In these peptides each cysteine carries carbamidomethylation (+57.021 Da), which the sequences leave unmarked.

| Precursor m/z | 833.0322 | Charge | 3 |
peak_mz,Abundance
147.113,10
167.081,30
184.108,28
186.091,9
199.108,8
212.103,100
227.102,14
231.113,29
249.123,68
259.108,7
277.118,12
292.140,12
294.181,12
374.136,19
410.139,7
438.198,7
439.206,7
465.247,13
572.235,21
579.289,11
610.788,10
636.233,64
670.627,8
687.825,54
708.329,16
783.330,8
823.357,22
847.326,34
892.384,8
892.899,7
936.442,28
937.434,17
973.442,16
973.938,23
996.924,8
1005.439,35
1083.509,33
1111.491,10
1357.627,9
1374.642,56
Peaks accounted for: 147.113 = y1+ +K, 294.181 = y2+ +F, 465.247 = y4+ +GN, 579.289 = y5+ +N, 708.329 = y6+ +E, 823.357 = y7+ +D, 936.442 = y8+ +L, 1083.509 = y9+ +F, 610.788 = y10++ +H, 1374.642 = y12+ +PG, 687.825 = y12++, 892.384 = y15++ +M[+15.9949]FD, 1005.439 = y17++ +PE, 277.118 = b2+ +EF, 1357.627 = y12-NH3+, 973.442 = y17-CH4SO++, 996.924 = y17-NH3++, 259.108 = b2-H2O+, 249.123 = a2+, 184.108 = int(PN-CO), 199.108 = int(PE-CO), 212.103 = int(PN), 227.102 = int(PE), 292.140 = int(PGH), 374.136 = int(PEM[+15.9949]), 410.139 = int(M[+15.9949]FD), 438.198 = int(PNPE), 439.206 = int(PGHF), 636.233 = int(PEM[+15.9949]FD), 973.938 = y17-CH4SO++ 13C
Match: EFPNPEM[+15.9949]FDPGHFLDENGNFK [high]
Elemental formula: C113H153N27O36S
Calculated mass: 2496.0692 Da
Matched intensity: 81%
Backbone bonds with an ion: 13 of 20
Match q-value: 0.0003

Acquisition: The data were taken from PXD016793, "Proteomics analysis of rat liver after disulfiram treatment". The sample comes from Rattus norvegicus. Sample conditions: strain: Sprague-Dawley; material: liver; treatment: disulfiram; dose: 100 mg/kg body weight; medium: standard diet; time: 12 weeks. Digest: trypsin. The peptide ions were fragmented by HCD; the mass spectrometer was Q Exactive.